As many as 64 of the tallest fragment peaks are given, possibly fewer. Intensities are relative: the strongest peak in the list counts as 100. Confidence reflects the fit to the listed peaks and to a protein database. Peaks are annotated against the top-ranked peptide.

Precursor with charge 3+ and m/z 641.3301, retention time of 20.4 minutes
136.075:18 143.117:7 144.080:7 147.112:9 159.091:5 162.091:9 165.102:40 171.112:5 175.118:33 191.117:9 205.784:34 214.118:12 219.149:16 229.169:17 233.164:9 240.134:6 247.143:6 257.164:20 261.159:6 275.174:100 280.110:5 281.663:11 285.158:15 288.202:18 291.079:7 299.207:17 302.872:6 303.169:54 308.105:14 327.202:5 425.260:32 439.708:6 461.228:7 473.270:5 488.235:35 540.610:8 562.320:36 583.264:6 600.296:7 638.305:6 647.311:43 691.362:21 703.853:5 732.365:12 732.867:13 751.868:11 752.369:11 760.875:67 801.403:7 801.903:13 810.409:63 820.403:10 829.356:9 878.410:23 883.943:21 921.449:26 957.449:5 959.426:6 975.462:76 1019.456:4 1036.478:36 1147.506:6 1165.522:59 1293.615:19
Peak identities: 175.118: y(1); 288.202: y(2); 425.260: y(3); 562.320: y(4); 281.663: y(4)++; 691.362: y(5); 820.403: y(6); 921.449: y(7); 461.228: y(7)++; 1036.478: y(8); 1165.522: y(9); 583.264: y(9)++; 1293.615: y(10); 647.311: y(10)++; 703.853: y(11)++; 732.365: y(12)++; 760.875: y(13)++; 810.409: y(14)++; 540.610: y(14)+++; 883.943: y(15)++; 303.169: b(2); 1019.456: y(8)-NH3; 1147.506: y(9)-H2O; 638.305: y(10)-H2O++; 751.868: y(13)-H2O++; 801.403: y(14)-H2O++; 285.158: b(2)-H2O; 275.174: a(2); 143.117: internal GI-CO; 171.112: internal GI; 214.118: internal VGG; 219.149: internal FV-CO; 247.143: internal FV; 299.207: internal GIK; 327.202: internal VGGI; 732.867: y(12)++ 13C; 752.369: y(13)-H2O++ 13C; 801.903: y(14)-H2O++ 13C
Ranked matches: {"[Acetyl]-IFVGGIKEDTEEHHLR": "40%", "[Acetyl]-LFVGGIKEDTEEHHLR": "40%"}
I/L variants: identical fragment masses.

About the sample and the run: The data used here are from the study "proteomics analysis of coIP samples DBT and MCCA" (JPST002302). Species sampled: Mus musculus. Conditions of this sample: genotype: wild type; treatment: anti-MCCA antibody pull-down. Cleavage enzyme: trypsin. The peptide ions were fragmented by HCD; the mass spectrometer was Q Exactive.